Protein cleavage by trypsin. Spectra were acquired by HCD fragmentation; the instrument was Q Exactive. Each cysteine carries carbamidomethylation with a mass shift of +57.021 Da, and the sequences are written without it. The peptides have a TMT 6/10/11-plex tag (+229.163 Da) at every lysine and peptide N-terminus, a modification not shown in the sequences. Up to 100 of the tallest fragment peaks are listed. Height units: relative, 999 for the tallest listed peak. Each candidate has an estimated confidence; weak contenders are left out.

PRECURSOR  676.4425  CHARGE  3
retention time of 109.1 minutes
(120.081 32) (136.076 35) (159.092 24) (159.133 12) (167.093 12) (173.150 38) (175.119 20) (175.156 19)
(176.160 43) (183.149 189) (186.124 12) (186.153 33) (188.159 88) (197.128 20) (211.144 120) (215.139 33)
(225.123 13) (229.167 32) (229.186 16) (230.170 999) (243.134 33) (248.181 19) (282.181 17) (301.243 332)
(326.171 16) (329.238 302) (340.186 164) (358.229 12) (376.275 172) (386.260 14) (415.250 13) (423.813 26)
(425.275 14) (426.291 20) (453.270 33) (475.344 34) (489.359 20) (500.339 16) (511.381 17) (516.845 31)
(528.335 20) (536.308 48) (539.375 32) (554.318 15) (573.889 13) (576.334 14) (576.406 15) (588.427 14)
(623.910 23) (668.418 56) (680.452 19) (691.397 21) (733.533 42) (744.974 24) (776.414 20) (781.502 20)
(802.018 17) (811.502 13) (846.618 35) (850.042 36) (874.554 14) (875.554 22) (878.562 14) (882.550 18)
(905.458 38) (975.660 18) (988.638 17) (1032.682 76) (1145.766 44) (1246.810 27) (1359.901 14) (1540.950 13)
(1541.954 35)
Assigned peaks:
230.170,tag ion
301.243,a1
329.238,b1
340.186,internal PIE
376.275,y1
423.813,y3²⁺
426.291,b2
453.270,internal PIEI
511.381,a3
516.845,y5²⁺
539.375,b3
554.318,internal PIEIT
623.910,y7²⁺
668.418,b4
680.452,y8²⁺
733.533,y2
744.974,y9²⁺
781.502,b5
846.618,y3
850.042,y11²⁺
882.550,b6
975.660,y4
1032.682,y5
1145.766,y6
1246.810,y7
1359.901,y8
Candidate: VPIEITIGELKK (99%)
Calculated monoisotopic mass: 2026.3010 Da | Error: +2.3 ppm | Observed mass: 2026.306 Da